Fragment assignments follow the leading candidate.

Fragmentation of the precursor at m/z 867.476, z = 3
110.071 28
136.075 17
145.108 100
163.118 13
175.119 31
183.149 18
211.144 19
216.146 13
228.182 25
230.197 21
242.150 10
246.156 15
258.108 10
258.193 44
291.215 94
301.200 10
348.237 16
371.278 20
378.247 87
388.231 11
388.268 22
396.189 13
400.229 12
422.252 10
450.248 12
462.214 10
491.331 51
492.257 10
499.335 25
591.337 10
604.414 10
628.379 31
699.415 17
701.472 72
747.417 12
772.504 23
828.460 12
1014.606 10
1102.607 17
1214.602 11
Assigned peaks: 145.108 (cleaved tag), 183.149 (int(PL-CO)), 211.144 (int(PL)), 230.197 (a1), 242.150 (int(LQ)), 258.108 (int(QE)), 258.193 (b1), 291.215 (y1), 371.278 (b2), 378.247 (y2), 388.231 (int(DK(itraq4))), 491.331 (y3), 499.335 (b3), 604.414 (y4), 628.379 (b4), 699.415 (b5), 701.472 (y5), 772.504 (y6), 828.460 (b6), 1014.606 (y8)
Assignment: (itraq4)-LLQEAEQQDK(itraq4)DNQAPLLSK(itraq4)
Match confidence: very high
Could also be: none in contention
Monoisotopic mass: 2599.4183 Da
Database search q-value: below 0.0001
Order not fixed by the main ion series: Q7-D11, N12-Q13

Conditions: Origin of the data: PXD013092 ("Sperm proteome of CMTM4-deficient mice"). The sample comes from Mus musculus. Digest: trypsin. The data come from Q Exactive.